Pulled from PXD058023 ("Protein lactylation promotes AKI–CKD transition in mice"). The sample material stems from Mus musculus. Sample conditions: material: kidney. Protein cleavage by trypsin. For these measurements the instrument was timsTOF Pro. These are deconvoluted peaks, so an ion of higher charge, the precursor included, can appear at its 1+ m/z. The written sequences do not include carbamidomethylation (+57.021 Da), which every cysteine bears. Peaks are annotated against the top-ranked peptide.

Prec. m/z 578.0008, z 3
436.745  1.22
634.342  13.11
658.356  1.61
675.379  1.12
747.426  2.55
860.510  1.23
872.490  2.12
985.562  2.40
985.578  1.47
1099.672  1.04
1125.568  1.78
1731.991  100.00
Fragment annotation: {"y5": 634.342, "y6": 747.426, "y7": 860.510, "b6": 658.356, "b7": 872.490, "b7++": 436.745, "b8": 985.562, "parent": 1731.991}
Sequence: RETASLK(+86.04)LLPHQPR
Probability: 0.40